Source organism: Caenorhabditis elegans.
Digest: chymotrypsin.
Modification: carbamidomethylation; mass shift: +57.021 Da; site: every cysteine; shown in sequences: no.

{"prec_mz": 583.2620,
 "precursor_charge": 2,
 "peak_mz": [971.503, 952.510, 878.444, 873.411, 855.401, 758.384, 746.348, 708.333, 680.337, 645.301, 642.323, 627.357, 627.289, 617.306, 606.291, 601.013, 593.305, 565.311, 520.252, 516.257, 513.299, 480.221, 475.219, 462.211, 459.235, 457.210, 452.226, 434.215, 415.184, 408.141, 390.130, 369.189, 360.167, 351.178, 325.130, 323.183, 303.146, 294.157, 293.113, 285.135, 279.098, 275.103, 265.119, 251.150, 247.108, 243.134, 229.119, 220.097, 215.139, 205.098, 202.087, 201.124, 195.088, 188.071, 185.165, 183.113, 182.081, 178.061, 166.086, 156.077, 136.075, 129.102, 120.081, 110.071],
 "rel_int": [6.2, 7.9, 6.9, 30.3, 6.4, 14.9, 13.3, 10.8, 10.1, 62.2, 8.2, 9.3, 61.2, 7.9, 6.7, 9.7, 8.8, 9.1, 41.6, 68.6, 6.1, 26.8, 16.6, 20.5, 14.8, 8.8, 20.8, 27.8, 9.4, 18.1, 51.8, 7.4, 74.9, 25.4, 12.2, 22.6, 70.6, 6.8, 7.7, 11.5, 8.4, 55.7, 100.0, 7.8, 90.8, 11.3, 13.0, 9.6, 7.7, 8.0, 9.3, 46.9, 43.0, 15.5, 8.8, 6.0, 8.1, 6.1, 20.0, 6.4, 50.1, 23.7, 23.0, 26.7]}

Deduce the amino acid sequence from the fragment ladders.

At charge 2+, a precursor m/z of 583.2620 gives a neutral mass of 1164.509 Da.

Beginning at water plus a proton (19.018), read the y ions from the C-terminus:
y1 166.086: +147.068 = F
y2 303.146: +137.060 = H
y3 360.167: +57.021 = G
y4 459.235: +99.068 = V
y5 516.257: +57.022 = G
y6 645.301: +129.044 = E
y7 758.384: +113.083 = L/I
y8 873.411: +115.027 = D
From the last y ion to the intact peptide (MH+): 292.11 = maybe E + Y; order not shown

b series, read from the N-terminus, beginning at a proton (1.007):
b2 293.113: +292.106 = maybe E + Y; order not shown
b3 408.141: +115.028 = D

Together the steps give {292.106}DLEGVGHF, with each open stretch written as its mass. I and L are not distinguished.

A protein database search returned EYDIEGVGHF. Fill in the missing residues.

292.106: EY, 292.106 by calculation
Peptide mass: 1164.509 Da (calculated).

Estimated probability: 99%
Identified fragments:
imm H 110.071
imm F 120.081
imm Y 136.075
y1+ 166.086
GH internal 195.088
DI-CO internal 201.124
IE-CO internal 215.139
DI internal 229.119
IE internal 243.134
a2+ 265.119
b2-H2O+ 275.103
YD internal 279.098
y2-H2O+ 285.135
b2+ 293.113
VGH internal 294.157
y2+ 303.146
GVGH internal 351.178
y3+ 360.167
b3-H2O+ 390.130
b3+ 408.141
DIEG internal 415.184
y4+ 459.235
y5+ 516.257
y6-H2O+ 627.289
y6+ 645.301
y7+ 758.384
y8-H2O+ 855.401
y8+ 873.411